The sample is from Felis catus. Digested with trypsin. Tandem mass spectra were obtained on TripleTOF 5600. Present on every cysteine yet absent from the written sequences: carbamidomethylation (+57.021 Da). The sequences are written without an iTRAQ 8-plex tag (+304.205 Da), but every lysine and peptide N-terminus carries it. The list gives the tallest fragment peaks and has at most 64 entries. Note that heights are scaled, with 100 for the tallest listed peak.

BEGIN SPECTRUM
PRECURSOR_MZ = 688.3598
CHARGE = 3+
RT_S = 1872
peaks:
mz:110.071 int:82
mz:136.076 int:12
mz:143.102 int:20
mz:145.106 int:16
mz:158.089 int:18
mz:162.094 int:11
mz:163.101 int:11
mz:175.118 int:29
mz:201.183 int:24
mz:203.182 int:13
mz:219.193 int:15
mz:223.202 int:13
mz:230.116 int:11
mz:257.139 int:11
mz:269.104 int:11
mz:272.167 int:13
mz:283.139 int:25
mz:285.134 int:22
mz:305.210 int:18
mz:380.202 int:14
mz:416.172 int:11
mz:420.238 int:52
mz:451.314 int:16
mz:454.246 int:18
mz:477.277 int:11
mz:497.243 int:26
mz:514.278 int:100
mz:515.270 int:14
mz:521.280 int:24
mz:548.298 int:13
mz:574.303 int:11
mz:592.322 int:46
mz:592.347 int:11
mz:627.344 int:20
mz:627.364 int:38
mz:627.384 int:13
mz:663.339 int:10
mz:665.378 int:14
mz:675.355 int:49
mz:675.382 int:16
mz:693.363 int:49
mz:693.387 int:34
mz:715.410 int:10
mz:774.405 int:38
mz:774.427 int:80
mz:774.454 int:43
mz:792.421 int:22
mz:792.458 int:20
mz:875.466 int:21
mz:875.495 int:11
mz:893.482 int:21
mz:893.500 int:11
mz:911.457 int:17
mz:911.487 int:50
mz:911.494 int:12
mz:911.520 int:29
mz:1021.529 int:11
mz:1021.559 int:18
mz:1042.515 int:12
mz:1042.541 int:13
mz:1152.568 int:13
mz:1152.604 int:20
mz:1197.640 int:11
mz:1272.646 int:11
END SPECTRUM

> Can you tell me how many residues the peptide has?
16 residues long.

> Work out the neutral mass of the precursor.
First m/z − 1.00728, then × 3: 2062.058 Da.

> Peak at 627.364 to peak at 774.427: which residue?
Between the peaks lies a gap of 147.063, matching phenylalanine (F), for which the residue mass is 147.068.

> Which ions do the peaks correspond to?
110.07 (immonium H); 175.12 (y1); 257.14 (internal HF-CO); 269.10 (internal MH); 283.14 (internal PGQ); 285.13 (internal HF); 305.21 (intact tag); 416.17 (internal MHF); 420.24 (b1); 497.24 (y5-NH3); 514.28 (y5); 521.28 (b2); 574.30 (b3-H2O); 592.32 (b3); 627.36 (y6); 665.38 (a4); 675.36 (b4-H2O); 693.36 (b4); 774.43 (y7); 875.47 (b6-H2O); 893.48 (b6); 911.49 (y8); 1021.56 (b7); 1042.52 (y9); 1152.60 (b8)

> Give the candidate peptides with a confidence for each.
DTATVTQMHFLPGQGR
Confidence: 99%

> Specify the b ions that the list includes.
b1, b2, b3, b4, b6, b7 and b8.

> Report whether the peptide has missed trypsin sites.
Missed sites: 0.